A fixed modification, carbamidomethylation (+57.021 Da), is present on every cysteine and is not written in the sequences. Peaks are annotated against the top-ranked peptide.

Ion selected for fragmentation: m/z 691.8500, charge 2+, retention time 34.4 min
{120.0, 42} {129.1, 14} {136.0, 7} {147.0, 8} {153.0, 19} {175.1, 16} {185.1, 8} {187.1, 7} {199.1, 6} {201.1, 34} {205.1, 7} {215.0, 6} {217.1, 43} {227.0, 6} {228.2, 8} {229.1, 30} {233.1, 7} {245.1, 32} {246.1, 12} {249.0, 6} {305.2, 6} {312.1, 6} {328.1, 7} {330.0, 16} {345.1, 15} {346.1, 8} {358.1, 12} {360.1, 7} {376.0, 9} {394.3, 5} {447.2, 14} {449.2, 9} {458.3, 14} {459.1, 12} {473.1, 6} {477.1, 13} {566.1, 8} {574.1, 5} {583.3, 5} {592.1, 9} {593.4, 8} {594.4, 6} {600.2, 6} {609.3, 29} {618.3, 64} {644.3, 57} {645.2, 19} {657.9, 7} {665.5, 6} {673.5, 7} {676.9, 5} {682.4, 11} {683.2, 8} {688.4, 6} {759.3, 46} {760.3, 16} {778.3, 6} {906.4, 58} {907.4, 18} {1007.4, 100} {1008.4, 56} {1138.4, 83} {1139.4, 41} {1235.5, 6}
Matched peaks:
m/z 175.1: y1
m/z 217.1: a2
m/z 227.0: b2-H2O
m/z 229.1: y2-NH3
m/z 245.1: b2
m/z 246.1: y2
m/z 328.1: y3-NH3
m/z 345.1: y3
m/z 358.1: b3-H2O
m/z 376.0: b3
m/z 449.2: a4
m/z 458.3: y4
m/z 477.1: b4
m/z 609.3: y10-H2O^2
m/z 618.3: y10^2
m/z 644.3: y5
m/z 645.2: y5 M+1
m/z 759.3: y6
m/z 760.3: y6 M+1
m/z 906.4: y7
m/z 907.4: y7 M+1
m/z 1007.4: y8
m/z 1008.4: y8 M+1
m/z 1138.4: y9
m/z 1139.4: y9 M+1
m/z 1235.5: y10
Assignment: FPMTFDWIVAR - 99%
Formula: C67H95N15O15S | Calculated monoisotopic mass: 1381.6853 Da | Matched intensity: 69% | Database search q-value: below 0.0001 | Taxon: Drosophila melanogaster | Observed mass: 1381.685 Da | Residues the ladder does not order: none

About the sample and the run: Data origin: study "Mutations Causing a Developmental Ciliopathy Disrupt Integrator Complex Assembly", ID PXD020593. The study covers Drosophila melanogaster and Homo sapiens. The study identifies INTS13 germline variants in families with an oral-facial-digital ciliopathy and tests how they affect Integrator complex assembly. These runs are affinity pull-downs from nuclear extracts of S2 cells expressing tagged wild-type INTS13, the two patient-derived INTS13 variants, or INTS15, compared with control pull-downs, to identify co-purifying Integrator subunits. Sample details: strain: S2. Digestion protease: trypsin. These spectra were measured on Orbitrap Fusion. Low-resolution MS/MS; allow 0.5 m/z on fragment masses.